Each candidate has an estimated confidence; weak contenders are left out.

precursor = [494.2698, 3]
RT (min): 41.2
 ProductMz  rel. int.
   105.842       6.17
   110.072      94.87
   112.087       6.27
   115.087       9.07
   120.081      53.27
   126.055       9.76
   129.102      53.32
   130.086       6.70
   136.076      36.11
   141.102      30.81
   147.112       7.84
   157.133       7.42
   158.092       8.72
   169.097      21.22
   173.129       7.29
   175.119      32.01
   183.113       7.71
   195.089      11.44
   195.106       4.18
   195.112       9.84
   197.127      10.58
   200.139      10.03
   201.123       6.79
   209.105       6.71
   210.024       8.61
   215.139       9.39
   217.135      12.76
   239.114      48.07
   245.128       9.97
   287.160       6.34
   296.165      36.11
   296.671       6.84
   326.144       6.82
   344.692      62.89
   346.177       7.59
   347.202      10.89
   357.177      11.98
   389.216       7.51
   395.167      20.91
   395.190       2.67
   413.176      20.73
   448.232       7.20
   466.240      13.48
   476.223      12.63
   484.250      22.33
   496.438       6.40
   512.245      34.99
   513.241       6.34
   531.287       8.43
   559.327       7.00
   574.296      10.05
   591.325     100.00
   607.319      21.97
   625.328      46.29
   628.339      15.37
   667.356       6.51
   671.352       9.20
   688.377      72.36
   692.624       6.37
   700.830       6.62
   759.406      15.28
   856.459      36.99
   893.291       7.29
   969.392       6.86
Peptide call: HTSSVLPAPPFTAR
Assignment confidence: almost certain
Mods: none
Elemental formula: C67H105N19O19
Calculated mass: 1479.7834 Da
Mass error: +2.8 ppm
Backbone bonds with an ion: 10 of 13
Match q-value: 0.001
Protein: Sialate O-acetylesterase (Siae, P82450)
Measured neutral mass: 1479.788 Da
Assigned peaks:
ion	m/z
imm(H)	110.072
imm(R-NH3)	112.087
imm(F)	120.081
int PA-CO	141.102
y1-NH3	158.092
int PA	169.097
y1	175.119
int PP	195.112
int PF-CO	217.135
b2	239.114
int PF	245.128
y5-H2O++	287.160
y5++	296.165
b3	326.144
y6++	344.692
int PFT	346.177
y3	347.202
b4-H2O	395.167
b4	413.176
a5	484.250
b5	512.245
y5-NH3	574.296
y5	591.325
b6-H2O	607.319
b6	625.328
y6-NH3	671.352
y6	688.377
y7	759.406
y8	856.459

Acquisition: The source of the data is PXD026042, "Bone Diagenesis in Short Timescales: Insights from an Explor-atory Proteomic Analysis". Sample organism: Rattus rattus. The digest was prepared with trypsin. The measurements were made on Q Exactive HF.